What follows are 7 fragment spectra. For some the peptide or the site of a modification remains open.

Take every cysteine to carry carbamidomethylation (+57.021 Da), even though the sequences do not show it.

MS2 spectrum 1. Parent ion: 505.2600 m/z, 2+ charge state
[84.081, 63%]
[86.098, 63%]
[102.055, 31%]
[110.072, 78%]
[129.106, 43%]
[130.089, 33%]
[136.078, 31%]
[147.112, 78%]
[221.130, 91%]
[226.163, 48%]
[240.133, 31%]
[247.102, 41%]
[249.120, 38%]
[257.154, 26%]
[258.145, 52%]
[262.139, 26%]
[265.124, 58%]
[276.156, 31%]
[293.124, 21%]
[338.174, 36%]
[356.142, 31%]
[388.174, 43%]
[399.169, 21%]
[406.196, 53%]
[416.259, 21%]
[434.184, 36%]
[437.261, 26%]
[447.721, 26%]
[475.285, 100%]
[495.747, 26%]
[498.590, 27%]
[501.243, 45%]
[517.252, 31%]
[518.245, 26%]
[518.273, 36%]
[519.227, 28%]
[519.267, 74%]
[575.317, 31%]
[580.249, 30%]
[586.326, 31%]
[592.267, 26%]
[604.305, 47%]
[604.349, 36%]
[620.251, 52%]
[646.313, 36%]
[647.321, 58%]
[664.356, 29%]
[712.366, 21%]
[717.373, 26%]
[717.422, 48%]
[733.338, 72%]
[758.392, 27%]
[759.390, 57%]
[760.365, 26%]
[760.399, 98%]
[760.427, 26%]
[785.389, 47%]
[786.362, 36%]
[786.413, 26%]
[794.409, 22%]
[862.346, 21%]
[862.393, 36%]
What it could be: no peptide assigned

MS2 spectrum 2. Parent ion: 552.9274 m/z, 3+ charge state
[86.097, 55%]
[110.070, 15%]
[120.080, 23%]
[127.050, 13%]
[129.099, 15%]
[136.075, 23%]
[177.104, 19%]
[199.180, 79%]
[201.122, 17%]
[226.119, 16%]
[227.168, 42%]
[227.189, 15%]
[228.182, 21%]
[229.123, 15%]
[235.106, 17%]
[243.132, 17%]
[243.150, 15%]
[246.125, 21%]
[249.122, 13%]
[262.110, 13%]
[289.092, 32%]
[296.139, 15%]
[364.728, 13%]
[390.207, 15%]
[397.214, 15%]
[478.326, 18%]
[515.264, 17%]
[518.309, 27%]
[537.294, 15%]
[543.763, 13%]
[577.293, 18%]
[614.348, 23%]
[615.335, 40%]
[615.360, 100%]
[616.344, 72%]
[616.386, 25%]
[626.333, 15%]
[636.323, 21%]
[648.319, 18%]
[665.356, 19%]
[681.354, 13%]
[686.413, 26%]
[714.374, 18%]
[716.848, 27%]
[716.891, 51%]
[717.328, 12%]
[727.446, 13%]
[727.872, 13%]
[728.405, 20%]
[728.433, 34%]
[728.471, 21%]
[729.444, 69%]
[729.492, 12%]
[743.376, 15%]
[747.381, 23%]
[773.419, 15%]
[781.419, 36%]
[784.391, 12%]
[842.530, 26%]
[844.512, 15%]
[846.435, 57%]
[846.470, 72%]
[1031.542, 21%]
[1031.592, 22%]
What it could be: not identified

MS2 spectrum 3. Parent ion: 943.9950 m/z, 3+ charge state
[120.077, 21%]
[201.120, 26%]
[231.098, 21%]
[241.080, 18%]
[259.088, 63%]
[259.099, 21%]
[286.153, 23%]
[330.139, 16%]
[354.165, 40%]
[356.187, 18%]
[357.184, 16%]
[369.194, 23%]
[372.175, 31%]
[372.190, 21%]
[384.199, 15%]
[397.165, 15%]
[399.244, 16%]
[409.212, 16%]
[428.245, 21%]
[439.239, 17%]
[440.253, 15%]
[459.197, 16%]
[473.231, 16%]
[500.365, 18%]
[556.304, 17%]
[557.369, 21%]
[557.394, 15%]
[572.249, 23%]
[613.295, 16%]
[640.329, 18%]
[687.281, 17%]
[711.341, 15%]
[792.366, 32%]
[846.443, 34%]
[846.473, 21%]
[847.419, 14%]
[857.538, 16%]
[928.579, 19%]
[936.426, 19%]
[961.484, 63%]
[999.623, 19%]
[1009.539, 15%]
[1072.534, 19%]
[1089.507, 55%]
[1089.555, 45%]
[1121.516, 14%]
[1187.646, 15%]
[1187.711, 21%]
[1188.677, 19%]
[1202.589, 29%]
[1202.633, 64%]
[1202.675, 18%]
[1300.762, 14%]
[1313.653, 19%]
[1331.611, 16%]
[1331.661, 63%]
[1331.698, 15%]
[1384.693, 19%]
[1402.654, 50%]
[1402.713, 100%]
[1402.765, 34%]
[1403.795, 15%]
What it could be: no peptide assigned

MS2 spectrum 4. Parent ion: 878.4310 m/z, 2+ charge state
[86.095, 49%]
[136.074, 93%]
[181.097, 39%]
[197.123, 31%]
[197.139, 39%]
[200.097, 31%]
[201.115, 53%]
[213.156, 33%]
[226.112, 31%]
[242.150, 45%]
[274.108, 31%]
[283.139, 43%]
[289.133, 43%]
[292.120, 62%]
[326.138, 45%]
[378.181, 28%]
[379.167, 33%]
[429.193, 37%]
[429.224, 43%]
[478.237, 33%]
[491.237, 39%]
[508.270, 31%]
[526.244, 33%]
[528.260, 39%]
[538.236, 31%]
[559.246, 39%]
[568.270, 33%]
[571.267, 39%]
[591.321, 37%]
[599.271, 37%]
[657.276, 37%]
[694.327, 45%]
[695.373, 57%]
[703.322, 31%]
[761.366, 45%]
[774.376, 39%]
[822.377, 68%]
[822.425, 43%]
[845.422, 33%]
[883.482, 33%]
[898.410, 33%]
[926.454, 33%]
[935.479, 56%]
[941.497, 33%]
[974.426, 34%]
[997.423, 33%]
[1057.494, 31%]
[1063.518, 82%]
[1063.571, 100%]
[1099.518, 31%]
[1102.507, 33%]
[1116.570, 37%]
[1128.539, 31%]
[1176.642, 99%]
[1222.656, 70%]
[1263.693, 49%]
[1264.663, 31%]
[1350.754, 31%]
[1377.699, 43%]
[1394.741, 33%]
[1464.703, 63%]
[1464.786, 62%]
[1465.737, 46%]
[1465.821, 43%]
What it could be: none found

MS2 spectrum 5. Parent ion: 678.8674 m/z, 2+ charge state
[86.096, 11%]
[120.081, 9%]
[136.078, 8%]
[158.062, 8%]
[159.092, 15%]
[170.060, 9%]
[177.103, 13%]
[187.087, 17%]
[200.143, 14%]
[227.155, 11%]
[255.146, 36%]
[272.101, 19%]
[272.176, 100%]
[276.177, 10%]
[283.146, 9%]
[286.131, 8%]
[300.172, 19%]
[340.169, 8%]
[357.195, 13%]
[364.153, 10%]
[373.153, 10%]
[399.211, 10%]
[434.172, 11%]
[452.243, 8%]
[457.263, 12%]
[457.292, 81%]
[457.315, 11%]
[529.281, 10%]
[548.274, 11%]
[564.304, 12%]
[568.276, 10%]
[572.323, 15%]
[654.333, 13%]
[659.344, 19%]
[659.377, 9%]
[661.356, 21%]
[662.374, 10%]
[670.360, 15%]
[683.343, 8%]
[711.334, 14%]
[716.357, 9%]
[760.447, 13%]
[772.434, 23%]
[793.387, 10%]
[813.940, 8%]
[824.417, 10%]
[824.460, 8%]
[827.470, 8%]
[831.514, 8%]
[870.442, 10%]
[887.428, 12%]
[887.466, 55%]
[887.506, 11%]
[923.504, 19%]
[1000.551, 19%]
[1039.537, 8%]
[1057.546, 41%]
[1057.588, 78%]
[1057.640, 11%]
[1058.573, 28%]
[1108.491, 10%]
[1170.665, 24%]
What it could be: unassigned

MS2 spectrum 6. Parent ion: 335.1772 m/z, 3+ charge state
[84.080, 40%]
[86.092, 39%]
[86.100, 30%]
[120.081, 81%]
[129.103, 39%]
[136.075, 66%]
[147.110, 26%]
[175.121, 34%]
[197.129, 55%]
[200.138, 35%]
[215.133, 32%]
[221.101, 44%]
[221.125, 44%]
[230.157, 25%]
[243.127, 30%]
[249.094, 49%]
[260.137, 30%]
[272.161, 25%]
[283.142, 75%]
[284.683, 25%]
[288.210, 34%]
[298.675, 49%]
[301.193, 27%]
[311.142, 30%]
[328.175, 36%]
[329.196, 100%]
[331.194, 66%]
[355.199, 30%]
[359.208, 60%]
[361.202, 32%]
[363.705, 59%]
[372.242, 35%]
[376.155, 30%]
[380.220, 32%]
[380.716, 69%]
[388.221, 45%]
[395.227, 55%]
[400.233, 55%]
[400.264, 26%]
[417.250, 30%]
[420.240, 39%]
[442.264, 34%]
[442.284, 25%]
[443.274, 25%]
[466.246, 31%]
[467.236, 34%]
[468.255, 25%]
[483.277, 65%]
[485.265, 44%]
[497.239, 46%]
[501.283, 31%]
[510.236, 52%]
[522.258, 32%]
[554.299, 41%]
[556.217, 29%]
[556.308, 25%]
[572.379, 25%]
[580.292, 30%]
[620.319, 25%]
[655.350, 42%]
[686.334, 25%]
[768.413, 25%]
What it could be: none found

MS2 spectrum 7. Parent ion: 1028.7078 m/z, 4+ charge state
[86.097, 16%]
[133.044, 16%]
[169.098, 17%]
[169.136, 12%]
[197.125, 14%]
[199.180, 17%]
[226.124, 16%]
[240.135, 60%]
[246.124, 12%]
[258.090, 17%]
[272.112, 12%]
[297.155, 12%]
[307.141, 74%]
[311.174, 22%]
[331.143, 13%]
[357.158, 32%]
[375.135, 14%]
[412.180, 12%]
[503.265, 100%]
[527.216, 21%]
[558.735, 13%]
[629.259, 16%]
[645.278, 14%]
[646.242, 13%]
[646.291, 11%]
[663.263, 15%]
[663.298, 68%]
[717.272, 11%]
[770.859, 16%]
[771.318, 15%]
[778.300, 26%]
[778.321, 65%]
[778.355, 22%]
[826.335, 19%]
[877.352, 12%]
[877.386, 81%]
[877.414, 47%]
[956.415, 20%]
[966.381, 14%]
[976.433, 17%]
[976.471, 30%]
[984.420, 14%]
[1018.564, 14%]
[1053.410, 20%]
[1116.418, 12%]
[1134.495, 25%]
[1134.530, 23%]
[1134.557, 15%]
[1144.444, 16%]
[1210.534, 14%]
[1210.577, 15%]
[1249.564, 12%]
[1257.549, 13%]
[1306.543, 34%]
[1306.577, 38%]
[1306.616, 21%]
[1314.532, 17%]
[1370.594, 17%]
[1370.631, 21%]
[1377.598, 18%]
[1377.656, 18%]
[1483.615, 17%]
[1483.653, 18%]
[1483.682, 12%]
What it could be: unassigned

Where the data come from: Taxon: Homo sapiens. Shotgun proteome profiling of a human induced pluripotent stem cell line using a long monolithic silica C18 column without prefractionation. Replicate injections were measured to build a protein database; no experimental comparison is designed. Tryptic peptides from 4 µg cell lysate, injected onto 2 m monolithic silica C18 capillary column (100 µm i.d.), 8 h gradient at 500 nL/min, TripleTOF 5600. Digestion enzyme: trypsin. The spectra were recorded on TripleTOF 5600.